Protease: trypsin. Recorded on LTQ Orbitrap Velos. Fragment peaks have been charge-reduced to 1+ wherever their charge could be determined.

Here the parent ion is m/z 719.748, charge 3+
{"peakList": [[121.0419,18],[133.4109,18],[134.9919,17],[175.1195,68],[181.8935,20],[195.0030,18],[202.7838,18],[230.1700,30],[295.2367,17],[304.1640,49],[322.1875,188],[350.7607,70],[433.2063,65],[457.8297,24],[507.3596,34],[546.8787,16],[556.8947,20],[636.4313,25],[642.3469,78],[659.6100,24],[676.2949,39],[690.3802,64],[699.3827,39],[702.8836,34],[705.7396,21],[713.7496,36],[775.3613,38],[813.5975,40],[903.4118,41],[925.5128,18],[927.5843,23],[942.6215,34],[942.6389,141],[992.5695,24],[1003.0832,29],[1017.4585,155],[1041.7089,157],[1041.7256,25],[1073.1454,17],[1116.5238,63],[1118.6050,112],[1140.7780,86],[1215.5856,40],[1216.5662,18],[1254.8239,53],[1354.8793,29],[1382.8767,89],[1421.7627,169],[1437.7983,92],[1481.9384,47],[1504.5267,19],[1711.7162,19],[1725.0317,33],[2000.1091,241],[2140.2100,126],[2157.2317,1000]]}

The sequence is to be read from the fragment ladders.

Since the precursor at m/z 719.748 has charge 3+, its neutral mass is 2156.222 Da.

y ladder, starting at 19.018 for water plus a proton, read from the C-terminus:
y1 175.1195: +156.1017 = R
y2 304.1640: +129.0445 = E
y3 433.2063: +129.0423 = E
y5 676.2949: +243.0886 = maybe D + Q, or E + N, or G + W; order not shown
y6 775.3613: +99.0664 = V
y7 903.4118: +128.0505 = Q
y8 1017.4585: +114.0467 = N
y9 1116.5238: +99.0653 = V
y10 1215.5856: +99.0618 = V
Spacing between the final y ion and MH+: 941.64 = an unread stretch

From the N-terminus, the b series, with one proton (1.007) as its origin:
b? 813.5975: +812.5902 = an unread stretch
b? 942.6389: +129.0414 = E
b? 1041.7089: +99.0700 = V
b? 1140.7780: +99.0691 = V
b? 1254.8239: +114.0459 = N
b? 1382.8767: +128.0528 = Q
b? 1481.9384: +99.0617 = V
b? 1725.0317: +243.0933 = maybe D + Q, or E + N, or G + W; order not shown
The gap from the last b ion to the whole peptide (MH+, less water) is 414.19, which corresponds to an unread stretch

Reading, N- to C-terminus: <gap 812.5902>EVVNQV<gap 243.0933>EER (unresolved stretches are given as masses).

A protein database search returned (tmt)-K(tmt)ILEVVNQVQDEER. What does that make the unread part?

The gap of 812.5902 is (tmt)-K(tmt)IL, calculated 812.589.
The gap of 243.0933 is QD, calculated 243.086.
The whole peptide comes to 2156.221 Da, against 2156.222 measured.

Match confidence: 99%
Peak identities: 175.1195 = y1, 304.1640 = y2, 433.2063 = y3, 676.2949 = y5, 775.3613 = y6, 903.4118 = y7, 1017.4585 = y8, 1116.5238 = y9, 1215.5856 = y10, 350.7607 = b2 2+, 813.5975 = b3, 942.6389 = b4, 1041.7089 = b5, 1140.7780 = b6, 1254.8239 = b7, 1382.8767 = b8, 1481.9384 = b9, 1725.0317 = b11, 1354.8793 = a8, 713.7496 = precursor-H2O 3+, 2157.2317 = precursor, 230.1700 = intact tag